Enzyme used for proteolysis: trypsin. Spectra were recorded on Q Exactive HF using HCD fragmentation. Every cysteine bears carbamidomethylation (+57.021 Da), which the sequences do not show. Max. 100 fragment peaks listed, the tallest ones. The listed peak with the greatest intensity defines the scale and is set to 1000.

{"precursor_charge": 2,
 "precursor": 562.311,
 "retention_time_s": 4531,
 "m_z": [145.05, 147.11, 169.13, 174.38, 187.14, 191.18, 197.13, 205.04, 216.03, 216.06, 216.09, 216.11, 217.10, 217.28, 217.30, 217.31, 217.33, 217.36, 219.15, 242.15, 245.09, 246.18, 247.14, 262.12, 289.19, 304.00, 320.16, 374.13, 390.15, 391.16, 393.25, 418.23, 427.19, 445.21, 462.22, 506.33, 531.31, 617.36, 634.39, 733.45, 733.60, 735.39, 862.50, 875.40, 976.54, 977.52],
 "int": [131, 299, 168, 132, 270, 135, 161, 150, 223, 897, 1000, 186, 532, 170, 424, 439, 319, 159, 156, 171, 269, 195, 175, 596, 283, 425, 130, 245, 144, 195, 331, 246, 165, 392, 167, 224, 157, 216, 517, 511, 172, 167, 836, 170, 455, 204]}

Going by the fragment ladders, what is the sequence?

Converting the precursor at m/z 562.311 (2+) to neutral mass gives 1122.607 Da.

y series from the C-terminal end, starting value H2O + H+ (19.018):
y1 147.11: +128.09 = K
y2 246.18: +99.07 = V
y3 393.25: +147.07 = F
y4 506.33: +113.08 = L/I
y5 634.39: +128.06 = Q
y6 733.45: +99.06 = V
y7 862.50: +129.05 = E
y8 976.54: +114.04 = N
Beyond the last y ion, up to the whole peptide (MH+): 147.07 = F

We read the b series from the N-terminus, starting from a proton (1.007):
b2 262.12: +261.11 = a gap, perhaps F + N
b3 391.16: +129.04 = E

Sequence matched: FNEVQLFVK (theoretical mass 1122.607 Da). The mass differences alone cannot distinguish L from I.

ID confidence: 0.99
Annotation:
  862.50 y(7)
  262.12 b(2)
  634.39 y(5)
  733.45 y(6)
  976.54 y(8)
  393.25 y(3)
  147.11 y(1)
  245.09 b(2)-NH3
  374.13 b(3)-NH3
  506.33 y(4)
  246.18 y(2)
  391.16 b(3)